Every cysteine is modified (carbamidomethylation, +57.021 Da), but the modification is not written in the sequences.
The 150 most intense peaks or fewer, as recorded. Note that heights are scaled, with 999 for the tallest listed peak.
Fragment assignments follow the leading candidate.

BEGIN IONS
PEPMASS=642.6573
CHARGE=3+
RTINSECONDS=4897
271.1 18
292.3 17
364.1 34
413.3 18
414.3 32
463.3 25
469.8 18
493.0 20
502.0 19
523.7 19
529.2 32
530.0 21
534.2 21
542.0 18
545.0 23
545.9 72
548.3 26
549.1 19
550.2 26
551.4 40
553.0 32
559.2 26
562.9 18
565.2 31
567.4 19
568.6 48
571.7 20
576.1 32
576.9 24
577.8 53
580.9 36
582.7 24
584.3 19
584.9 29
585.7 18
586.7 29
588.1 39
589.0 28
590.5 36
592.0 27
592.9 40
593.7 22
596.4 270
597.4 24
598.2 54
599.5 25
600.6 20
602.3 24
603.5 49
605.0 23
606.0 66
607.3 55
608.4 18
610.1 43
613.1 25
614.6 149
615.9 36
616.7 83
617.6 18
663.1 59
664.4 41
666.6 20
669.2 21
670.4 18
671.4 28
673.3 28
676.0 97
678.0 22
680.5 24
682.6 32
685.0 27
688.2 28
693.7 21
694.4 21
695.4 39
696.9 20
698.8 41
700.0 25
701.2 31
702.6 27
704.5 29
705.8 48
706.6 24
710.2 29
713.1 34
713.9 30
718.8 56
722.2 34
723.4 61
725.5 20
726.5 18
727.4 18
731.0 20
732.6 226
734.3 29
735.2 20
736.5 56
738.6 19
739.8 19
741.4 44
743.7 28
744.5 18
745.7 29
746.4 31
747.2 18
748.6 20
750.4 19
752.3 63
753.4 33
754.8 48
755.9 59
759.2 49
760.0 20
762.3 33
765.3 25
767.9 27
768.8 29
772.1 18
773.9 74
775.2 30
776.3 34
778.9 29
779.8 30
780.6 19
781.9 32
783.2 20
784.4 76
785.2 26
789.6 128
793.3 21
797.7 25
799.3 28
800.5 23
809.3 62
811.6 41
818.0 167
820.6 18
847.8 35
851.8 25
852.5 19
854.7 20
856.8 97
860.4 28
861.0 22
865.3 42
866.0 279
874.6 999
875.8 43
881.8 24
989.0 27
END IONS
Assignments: 614.6 (y11++); 676.0 (b13++); 732.6 (b14++); 789.6 (b15++); 818.0 (b16++); 856.8 (y16++); 874.6 (b17++)
Ranking:
1. DVATLAKHASCPVINGLC, probability 99%
Modified residues: only the fixed ones | Monoisotopic mass: 1924.9499 Da | Intensity explained: 28% | Cleavages seen: 7 of 17 | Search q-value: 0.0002 | Source protein: Ornithine carbamoyltransferase, mitochondrial (arg3, P31317) | Protein positions: 120-137 | Organism: Schizosaccharomyces pombe | Neutral mass: 1924.950 Da

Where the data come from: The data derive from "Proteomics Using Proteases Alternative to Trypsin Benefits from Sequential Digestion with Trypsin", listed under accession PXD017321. This one is from Schizosaccharomyces pombe OY26. Experimental condition: strain: oy26; material: whole cell lysate; extract: in-gel digest with AspN. Digest: Asp-N. Instrument = LTQ Orbitrap Elite; fragmentation = CID. Fragment masses are of low resolution, good to about 0.5 m/z.